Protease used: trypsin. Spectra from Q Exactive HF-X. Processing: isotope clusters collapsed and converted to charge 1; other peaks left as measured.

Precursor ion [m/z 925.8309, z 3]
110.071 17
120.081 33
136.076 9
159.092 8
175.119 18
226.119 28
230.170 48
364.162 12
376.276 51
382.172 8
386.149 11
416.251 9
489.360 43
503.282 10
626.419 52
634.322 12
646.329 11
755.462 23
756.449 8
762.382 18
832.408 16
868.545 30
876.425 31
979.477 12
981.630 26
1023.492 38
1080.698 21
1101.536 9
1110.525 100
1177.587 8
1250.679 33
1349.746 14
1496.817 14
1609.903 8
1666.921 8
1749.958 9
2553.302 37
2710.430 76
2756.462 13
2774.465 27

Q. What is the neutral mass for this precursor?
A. First m/z − 1.00728, then × 3: 2774.471 Da.

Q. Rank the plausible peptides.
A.
  (tmt)-WSMQNFSPQC(cam)SIVLLEHLK(tmt) (99%)

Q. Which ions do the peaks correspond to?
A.
110.071	immonium H
120.081	immonium F
159.092	immonium W
226.119	internal-PQ
230.170	whole tag
376.276	y1
386.149	internal-PQC(cam)
416.251	b1
489.360	y2
503.282	b2
626.419	y3
634.322	b3
755.462	y4
762.382	b4
868.545	y5
876.425	b5
981.630	y6
1023.492	b6
1080.698	y7
1110.525	b7

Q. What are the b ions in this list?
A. b1, b2, b3, b4, b5, b6 and b7.

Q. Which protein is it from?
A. Polynucleotide 5'-hydroxyl-kinase NOL9 (NOL9, Q5SY16), residues 210 to 228.

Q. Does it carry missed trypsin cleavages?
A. No missed sites.

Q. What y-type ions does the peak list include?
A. y1, y2, y3, y4, y5, y6 and y7.